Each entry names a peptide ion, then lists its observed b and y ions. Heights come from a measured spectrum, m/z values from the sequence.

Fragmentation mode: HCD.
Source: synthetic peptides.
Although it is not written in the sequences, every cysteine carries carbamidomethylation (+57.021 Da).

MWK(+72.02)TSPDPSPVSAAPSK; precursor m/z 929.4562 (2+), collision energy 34
    147.113: 22 "y1"
    234.145: 15 "y2"
    318.127: 21 "b2"
    331.198: 50 "y3"
    402.235: 22 "y4"
    473.272: 7 "y5"
    518.243: 59 "b3"
    560.304: 14 "y6"
    619.291: 8 "b4"
    620.314: 6 "y13²⁺"
    756.425: 24 "y8"
    764.361: 6 "b14²⁺"
    940.510: 100 "y10"
    1055.537: 13 "y11"
    1152.589: 66 "y12"
    1239.622: 34 "y13"
    1340.669: 39 "y14"

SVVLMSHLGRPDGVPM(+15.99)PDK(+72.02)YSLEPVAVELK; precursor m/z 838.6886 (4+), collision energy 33
    147.113: 6 "y1"
    187.108: 18 "b2"
    260.197: 11 "y2"
    286.176: 24 "b3"
    378.237: 16 "y7²⁺"
    389.239: 13 "y3"
    399.260: 10 "b4"
    488.308: 14 "y4"
    515.945: 1 "b15³⁺"
    530.301: 2 "b5"
    540.803: 2 "b10²⁺"
    559.345: 24 "y5"
    617.333: 2 "b6"
    646.843: 4 "b12²⁺"
    658.413: 6 "y6"
    675.353: 7 "b13²⁺"
    724.888: 38 "b14²⁺"
    754.392: 7 "b7"
    755.466: 100 "y7"
    773.414: 5 "b15²⁺"
    785.721: 2 "b21³⁺"
    830.446: 3 "y14²⁺"
    846.932: 47 "b16²⁺"
    867.476: 11 "b8"
    884.509: 32 "y8"
    903.963: 2 "y15²⁺"
    924.497: 2 "b9"
    952.490: 4 "y16²⁺"
    952.971: 30 "b18²⁺"
    997.593: 20 "y9"
    1053.030: 26 "b19²⁺"
    1080.598: 12 "b10"
    1084.625: 45 "y10"
    1134.561: 4 "b20²⁺"
    1178.077: 3 "b21²⁺"
    1234.619: 2 "b22²⁺"
    1247.688: 19 "y11"
    1292.678: 11 "b12"
    1299.141: 4 "b23²⁺"
    1349.699: 2 "b13"
    1432.720: 2 "b26²⁺"
    1447.804: 4 "y12"
    1448.768: 27 "b14"
    1692.856: 3 "b16"

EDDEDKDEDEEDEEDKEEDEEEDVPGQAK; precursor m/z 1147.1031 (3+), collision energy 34
    218.150: 11 "y2"
    245.077: 21 "b2"
    500.283: 100 "y5"
    599.351: 17 "y6"

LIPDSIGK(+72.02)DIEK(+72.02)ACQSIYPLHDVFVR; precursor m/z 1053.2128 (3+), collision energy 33
    175.119: 41 "y1"
    227.175: 11 "b2"
    274.187: 14 "y2"
    386.709: 11 "y6²⁺"
    421.256: 12 "y3"
    491.777: 14 "y8²⁺"
    520.324: 26 "y4"
    573.309: 12 "y9²⁺"
    635.351: 20 "y5"
    772.410: 16 "y6"
    885.494: 10 "y7"
    982.547: 100 "y8"
    1007.014: 19 "b17²⁺"
    1074.051: 12 "y17²⁺"
    1145.610: 59 "y9"
    1258.694: 21 "y10"
    1260.134: 6 "y20²⁺"
    1345.726: 26 "y11"
    1473.785: 6 "y12"

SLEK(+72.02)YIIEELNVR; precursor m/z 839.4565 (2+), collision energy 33
    175.119: 43 "y1"
    201.123: 26 "b2"
    274.187: 8 "y2"
    330.166: 42 "b3"
    388.230: 13 "y3"
    501.314: 15 "y4"
    530.282: 19 "b4"
    630.357: 25 "y5"
    693.345: 13 "b5"
    759.400: 58 "y6"
    806.429: 4 "b6"
    872.484: 93 "y7"
    985.568: 100 "y8"
    1148.631: 100 "y9"
    1348.747: 28 "y10"
    1477.790: 12 "y11"

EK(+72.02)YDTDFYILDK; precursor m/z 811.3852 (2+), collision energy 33
    147.113: 45 "y1"
    262.140: 72 "y2"
    330.166: 74 "b2"
    375.224: 100 "y3"
    488.308: 61 "y4"
    493.229: 13 "b3"
    651.371: 40 "y5"
    798.440: 34 "y6"
    913.467: 28 "y7"
    1014.514: 44 "y8"
    1129.541: 68 "y9"
    1292.604: 96 "y10"

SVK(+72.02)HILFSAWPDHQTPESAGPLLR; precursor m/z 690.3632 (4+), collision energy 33
    175.119: 25 "y1"
    187.108: 4 "b2"
    249.674: 24 "y4²⁺"
    278.184: 10 "y5²⁺"
    288.203: 11 "y2"
    357.219: 2 "y7²⁺"
    375.729: 4 "b6²⁺"
    387.224: 12 "b3"
    401.287: 18 "y3"
    470.267: 14 "y9²⁺"
    492.779: 2 "b8²⁺"
    498.340: 51 "y4"
    524.283: 41 "b4"
    528.298: 5 "b9²⁺"
    555.361: 100 "y5"
    621.338: 5 "b10²⁺"
    626.398: 37 "y6"
    637.367: 51 "b5"
    653.349: 22 "y12²⁺"
    710.863: 6 "y13²⁺"
    713.430: 75 "y7"
    750.451: 44 "b6"
    759.389: 55 "y14²⁺"
    795.907: 2 "b13²⁺"
    842.473: 18 "y8"
    852.429: 26 "y15²⁺"
    859.936: 6 "b14²⁺"
    887.947: 6 "y16²⁺"
    897.519: 30 "b7"
    910.460: 16 "b15²⁺"
    931.463: 9 "y17²⁺"
    939.526: 84 "y9"
    984.551: 10 "b8"
    1004.997: 4 "y18²⁺"
    1023.508: 4 "b17²⁺"
    1040.573: 33 "y10"
    1055.588: 24 "b9"
    1067.024: 3 "b18²⁺"
    1168.632: 16 "y11"
    1241.668: 11 "b10"
    1305.691: 5 "y12"
    1517.771: 5 "y14"

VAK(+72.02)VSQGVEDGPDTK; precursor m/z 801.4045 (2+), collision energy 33
    147.113: 8 "y1"
    171.113: 5 "b2"
    248.160: 13 "y2"
    363.187: 1 "y3"
    371.229: 100 "b3"
    460.240: 8 "y4"
    470.297: 6 "b4"
    517.262: 43 "y5"
    557.329: 2 "b5"
    632.289: 15 "y6"
    716.352: 2 "y13²⁺"
    742.409: 1 "b7"
    751.870: 60 "y14²⁺"
    761.331: 12 "y7"
    860.400: 6 "y8"
    917.421: 34 "y9"
    1045.480: 6 "y10"
    1132.512: 79 "y11"
    1231.580: 37 "y12"
    1431.696: 3 "y13"
    1502.733: 1 "y14"

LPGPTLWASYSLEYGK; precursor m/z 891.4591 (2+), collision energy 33
    147.113: 26 "y1"
    204.134: 77 "y2"
    211.144: 22 "b2"
    268.166: 11 "b3"
    365.218: 3 "b4"
    367.198: 100 "y3"
    466.266: 41 "b5"
    496.240: 33 "y4"
    579.350: 11 "b6"
    609.324: 18 "y5"
    696.356: 33 "y6"
    757.880: 12 "y13²⁺"
    765.429: 10 "b7"
    786.391: 2 "y14²⁺"
    834.917: 48 "y15²⁺"
    836.466: 14 "b8"
    859.420: 21 "y7"
    923.499: 7 "b9"
    946.452: 54 "y8"
    1017.489: 80 "y9"
    1086.562: 8 "b10"
    1173.594: 13 "b11"
    1203.568: 98 "y10"
    1286.678: 5 "b12"
    1316.652: 28 "y11"
    1415.721: 12 "b13"
    1417.700: 17 "y12"
    1514.753: 13 "y13"
    1571.774: 32 "y14"
    1668.827: 2 "y15"

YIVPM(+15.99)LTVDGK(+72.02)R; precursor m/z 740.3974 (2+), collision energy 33
    175.119: 9 "y1"
    277.155: 79 "b2"
    374.203: 1 "y6²⁺"
    375.235: 2 "y2"
    376.223: 4 "b3"
    432.257: 40 "y3"
    504.263: 3 "y8²⁺"
    547.283: 14 "y4"
    552.790: 100 "y9²⁺"
    602.324: 7 "y10²⁺"
    646.352: 17 "y5"
    747.400: 39 "y6"
    860.484: 48 "y7"
    1007.519: 15 "y8"
    1104.572: 71 "y9"
    1105.560: 30 "b10"
    1203.640: 8 "y10"

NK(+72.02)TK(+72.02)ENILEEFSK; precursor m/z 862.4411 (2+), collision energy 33
    147.113: 15 "y1"
    234.145: 26 "y2"
    315.166: 100 "b2"
    381.213: 31 "y3"
    416.214: 17 "b3"
    486.753: 2 "b7²⁺"
    510.256: 29 "y4"
    616.330: 3 "b4"
    639.298: 38 "y5"
    705.362: 2 "y11²⁺"
    745.373: 5 "b5"
    752.383: 44 "y6"
    859.416: 4 "b6"
    865.467: 12 "y7"
    972.500: 8 "b7"
    979.509: 33 "y8"
    1108.552: 42 "y9"
    1308.668: 37 "y10"
    1409.716: 56 "y11"